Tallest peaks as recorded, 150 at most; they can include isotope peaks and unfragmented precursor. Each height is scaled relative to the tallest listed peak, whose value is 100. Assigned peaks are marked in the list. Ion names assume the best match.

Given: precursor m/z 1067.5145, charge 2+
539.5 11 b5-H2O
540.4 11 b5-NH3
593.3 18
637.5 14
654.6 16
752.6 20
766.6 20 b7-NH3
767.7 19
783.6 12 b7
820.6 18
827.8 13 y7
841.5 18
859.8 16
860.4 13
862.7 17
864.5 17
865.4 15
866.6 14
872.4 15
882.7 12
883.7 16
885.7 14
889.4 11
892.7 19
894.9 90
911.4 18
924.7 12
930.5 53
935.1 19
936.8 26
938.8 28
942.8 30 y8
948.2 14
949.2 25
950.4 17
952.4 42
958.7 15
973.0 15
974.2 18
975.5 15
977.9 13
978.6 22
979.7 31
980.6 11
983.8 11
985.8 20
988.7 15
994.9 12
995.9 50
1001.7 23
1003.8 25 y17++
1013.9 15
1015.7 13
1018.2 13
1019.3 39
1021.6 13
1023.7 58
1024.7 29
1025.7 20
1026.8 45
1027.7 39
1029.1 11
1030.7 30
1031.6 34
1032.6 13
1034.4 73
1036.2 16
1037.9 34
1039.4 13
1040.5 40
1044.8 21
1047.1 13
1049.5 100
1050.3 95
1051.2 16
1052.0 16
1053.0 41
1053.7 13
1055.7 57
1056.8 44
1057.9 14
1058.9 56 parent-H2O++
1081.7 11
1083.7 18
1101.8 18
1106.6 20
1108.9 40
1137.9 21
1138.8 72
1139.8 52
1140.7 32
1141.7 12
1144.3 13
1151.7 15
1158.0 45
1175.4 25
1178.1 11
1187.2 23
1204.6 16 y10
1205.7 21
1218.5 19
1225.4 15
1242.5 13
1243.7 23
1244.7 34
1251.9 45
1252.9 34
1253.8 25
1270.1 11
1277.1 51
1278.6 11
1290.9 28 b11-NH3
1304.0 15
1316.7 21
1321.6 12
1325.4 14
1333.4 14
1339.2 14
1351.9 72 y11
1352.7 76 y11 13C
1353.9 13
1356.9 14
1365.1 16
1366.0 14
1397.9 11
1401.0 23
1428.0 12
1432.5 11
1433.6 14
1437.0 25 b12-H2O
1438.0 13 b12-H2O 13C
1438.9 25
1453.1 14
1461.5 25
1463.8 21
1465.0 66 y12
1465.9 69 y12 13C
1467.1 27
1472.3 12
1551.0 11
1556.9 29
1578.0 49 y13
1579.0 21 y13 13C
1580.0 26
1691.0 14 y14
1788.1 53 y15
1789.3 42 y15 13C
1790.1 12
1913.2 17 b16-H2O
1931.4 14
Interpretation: QFAPIILFM[+15.9949]DDFDDFVGK
Confidence: 0.90
Formula: C101H144N20O29S | Monoisotopic mass: 2133.0129 Da | Error: +0.7 ppm | Explained intensity: 19% | Backbone bonds with an ion: 9 of 17 | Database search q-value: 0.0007 | Measured neutral mass: 2133.014 Da

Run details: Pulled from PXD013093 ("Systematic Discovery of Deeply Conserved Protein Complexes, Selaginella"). Organism: Selaginella moellendorffii. Recorded for this sample: run type: fraction series; material: green tissue; extract: native protein extract, size exclusion chromatography; fraction: SEC fraction 05. Digestion: trypsin. Acquisition was done on Orbitrap Fusion Lumos. Low-resolution MS/MS; allow 0.5 m/z on fragment masses.